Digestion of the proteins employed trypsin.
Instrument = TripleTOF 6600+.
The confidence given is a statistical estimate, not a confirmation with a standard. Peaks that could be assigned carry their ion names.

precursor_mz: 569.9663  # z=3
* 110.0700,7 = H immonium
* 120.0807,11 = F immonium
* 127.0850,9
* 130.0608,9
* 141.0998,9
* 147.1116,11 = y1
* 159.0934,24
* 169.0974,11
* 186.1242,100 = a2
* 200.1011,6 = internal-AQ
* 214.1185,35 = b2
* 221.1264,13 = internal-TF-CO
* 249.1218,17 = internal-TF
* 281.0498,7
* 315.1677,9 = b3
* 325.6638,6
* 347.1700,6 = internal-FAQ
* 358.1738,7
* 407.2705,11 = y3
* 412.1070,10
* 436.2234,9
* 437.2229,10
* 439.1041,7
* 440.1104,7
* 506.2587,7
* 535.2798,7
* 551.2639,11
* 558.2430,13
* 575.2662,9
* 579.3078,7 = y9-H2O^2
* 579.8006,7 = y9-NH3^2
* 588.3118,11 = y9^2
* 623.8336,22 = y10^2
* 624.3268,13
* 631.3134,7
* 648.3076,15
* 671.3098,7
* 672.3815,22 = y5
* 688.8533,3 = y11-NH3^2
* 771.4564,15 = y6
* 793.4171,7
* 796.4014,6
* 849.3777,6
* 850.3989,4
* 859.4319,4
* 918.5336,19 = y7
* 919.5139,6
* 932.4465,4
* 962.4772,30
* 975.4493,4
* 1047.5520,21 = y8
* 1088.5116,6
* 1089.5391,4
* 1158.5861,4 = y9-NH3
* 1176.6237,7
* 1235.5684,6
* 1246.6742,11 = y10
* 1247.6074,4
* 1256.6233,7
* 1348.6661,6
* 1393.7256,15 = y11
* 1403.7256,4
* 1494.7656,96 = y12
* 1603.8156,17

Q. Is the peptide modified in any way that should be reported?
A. No, none to report.

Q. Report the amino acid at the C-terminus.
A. Lysine (K)

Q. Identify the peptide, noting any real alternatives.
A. NVTFAQEFVHQFIK (0.99)

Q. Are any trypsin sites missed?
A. Count: 0.

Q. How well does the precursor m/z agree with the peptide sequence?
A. The error is -0.6 ppm relative to the theoretical m/z of 569.9666.

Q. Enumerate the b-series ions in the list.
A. b2 and b3.